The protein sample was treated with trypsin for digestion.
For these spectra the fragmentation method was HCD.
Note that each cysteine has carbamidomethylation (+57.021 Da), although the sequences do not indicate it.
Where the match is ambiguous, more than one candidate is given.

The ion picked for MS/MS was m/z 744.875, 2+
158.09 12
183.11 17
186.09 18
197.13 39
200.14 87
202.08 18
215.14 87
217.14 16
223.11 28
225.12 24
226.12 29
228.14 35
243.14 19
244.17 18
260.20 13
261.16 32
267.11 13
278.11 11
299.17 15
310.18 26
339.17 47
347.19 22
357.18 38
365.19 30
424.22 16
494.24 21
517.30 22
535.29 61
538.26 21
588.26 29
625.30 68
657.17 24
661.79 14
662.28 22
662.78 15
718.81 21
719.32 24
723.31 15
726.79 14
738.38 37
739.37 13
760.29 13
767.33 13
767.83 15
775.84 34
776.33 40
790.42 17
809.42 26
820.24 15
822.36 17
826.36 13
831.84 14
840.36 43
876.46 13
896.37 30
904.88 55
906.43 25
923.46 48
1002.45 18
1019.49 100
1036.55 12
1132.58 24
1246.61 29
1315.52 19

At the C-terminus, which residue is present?
Lysine, written K.

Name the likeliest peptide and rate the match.
* EININDCIQEIK (high)

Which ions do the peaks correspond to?
260.20 y2+
517.30 y4+
790.42 y6+
1019.49 y8+
1132.58 y9+
1246.61 y10+
243.14 b2+
357.18 b3+
1002.45 y8-NH3+
225.12 b2-H2O+
339.17 b3-H2O+
215.14 a2+
Apparently also in the isolation window: NIHEGGDVHTDFNNEEMINAISNYNK (4+, m/z 744.59): b2+ 228.14, y2+ 261.16, b3+ 365.19, y3+ 424.22, b4+ 494.24, y4+ 538.26, y5+ 625.30, b7+ 723.31, y6+ 738.38, y7+ 809.42, y8+ 923.46, y9+ 1036.55